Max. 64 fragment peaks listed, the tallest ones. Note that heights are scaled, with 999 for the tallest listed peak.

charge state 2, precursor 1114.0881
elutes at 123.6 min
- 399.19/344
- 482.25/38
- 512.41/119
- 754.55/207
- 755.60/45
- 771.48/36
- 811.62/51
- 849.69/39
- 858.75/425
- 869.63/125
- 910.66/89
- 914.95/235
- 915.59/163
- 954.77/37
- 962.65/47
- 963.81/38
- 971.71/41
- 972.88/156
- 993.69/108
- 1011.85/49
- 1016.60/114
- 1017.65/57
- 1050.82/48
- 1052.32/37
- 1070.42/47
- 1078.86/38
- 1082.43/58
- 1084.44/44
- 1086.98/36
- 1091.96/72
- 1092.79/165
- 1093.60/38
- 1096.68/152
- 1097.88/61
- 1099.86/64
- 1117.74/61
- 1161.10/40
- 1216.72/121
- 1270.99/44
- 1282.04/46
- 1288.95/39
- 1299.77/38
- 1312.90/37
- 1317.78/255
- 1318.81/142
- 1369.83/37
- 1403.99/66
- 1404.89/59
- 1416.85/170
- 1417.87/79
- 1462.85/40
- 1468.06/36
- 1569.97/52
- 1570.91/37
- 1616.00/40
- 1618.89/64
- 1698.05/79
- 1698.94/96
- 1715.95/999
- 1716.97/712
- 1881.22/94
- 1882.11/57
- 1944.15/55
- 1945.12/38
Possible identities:
1. [+57.0215]-IIDIPSDVTVTFDGNHVTVK - favoured
Neutral mass: 2226.162 Da
Labelled peaks:
m/z 399.19: b3
m/z 512.41: b4
m/z 754.55: y7
m/z 755.60: y7 iso1
m/z 811.62: b7
m/z 858.75: y16++
m/z 869.63: y8
m/z 910.66: b8
m/z 914.95: y17++
m/z 972.88: y18++
m/z 993.69: b9-H2O
m/z 1016.60: y9
m/z 1017.65: y9 iso1
m/z 1092.79: b10-H2O
m/z 1093.60: b10-H2O iso1
m/z 1117.74: y10
m/z 1216.72: y11
m/z 1299.77: y12-H2O
m/z 1317.78: y12
m/z 1318.81: y12 iso1
m/z 1416.85: y13
m/z 1417.87: y13 iso1
m/z 1618.89: y15
m/z 1698.05: y16-H2O
m/z 1698.94: y16-NH3
m/z 1715.95: y16
m/z 1716.97: y16 iso1
m/z 1881.22: b17
m/z 1882.11: b17 iso1
m/z 1944.15: y18
m/z 1945.12: y18 iso1

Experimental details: Sample from Staphylococcus aureus subsp. aureus str. Newman. Sample conditions: strain: Newman; material: cells; medium: chemically defined medium without methionine; treatment: methionine addition after methionine deprivation; dose: 10 mM methionine; time: 60 min after methionine addition; method: Orbitrap Elite, label-free. Cleaved with trypsin. Fragmentation used: CID. Expect fragment mass errors of up to 0.5 m/z.